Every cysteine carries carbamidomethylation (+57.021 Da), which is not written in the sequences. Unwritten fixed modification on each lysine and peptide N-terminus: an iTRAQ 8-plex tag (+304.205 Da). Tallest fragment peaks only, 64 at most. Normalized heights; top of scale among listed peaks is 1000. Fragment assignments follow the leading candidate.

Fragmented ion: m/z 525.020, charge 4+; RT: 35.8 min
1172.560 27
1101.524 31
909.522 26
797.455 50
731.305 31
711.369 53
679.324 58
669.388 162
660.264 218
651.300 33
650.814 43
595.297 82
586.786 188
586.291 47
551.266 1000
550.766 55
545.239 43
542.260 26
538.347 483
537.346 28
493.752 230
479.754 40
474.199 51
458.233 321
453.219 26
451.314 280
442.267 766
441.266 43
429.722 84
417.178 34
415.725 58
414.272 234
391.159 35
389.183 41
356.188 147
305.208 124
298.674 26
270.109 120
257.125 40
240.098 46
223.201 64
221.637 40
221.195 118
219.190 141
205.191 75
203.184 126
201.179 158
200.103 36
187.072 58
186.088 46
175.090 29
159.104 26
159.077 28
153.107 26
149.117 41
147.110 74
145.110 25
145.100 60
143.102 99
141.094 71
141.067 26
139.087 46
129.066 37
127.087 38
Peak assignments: y1 = 451.31 | y2 = 538.35 | y3 = 669.39 | y5 = 797.46 | b1 = 442.27 | b1 2+ = 221.64 | b3 2+ = 298.67 | b4 = 711.37 | b4 2+ = 356.19 | b5 2+ = 429.72 | b6 2+ = 458.23 | b7 2+ = 493.75 | b8 = 1101.52 | b8 2+ = 551.27 | b9 = 1172.56 | b9 2+ = 586.79 | b10 2+ = 650.81 | b11 2+ = 679.32 | b8-H2O 2+ = 542.26 | a1 = 414.27 | GA internal = 129.07 | AD-CO internal = 159.08 | QG internal = 186.09 | AD internal = 187.07 | AQ internal = 200.10 | AQG internal = 257.13 | PGD internal = 270.11 | DFGA internal = 391.16 | PGDF internal = 417.18 | PGDFG internal = 474.20
Proposed peptide: HPGDFGADAQGAMSK [very high, 99%]
Mods: only the fixed ones
Chemical formula: C76[13C]14H141N25[15N]2O28S
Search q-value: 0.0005
Observed mass: 2096.051 Da

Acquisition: The sample originates from Sus scrofa domesticus. Sample details: run type: fraction series; strain: Duroc x Landrace x Large White crossbred; material: longissimus dorsi skeletal muscle; multiplexed diets: control (1.31% lysine), lysine deficiency (0.83% lysine), lysine rescue, pooled reference; fraction: 10. Protease used: trypsin. Acquisition: HCD on Orbitrap Fusion.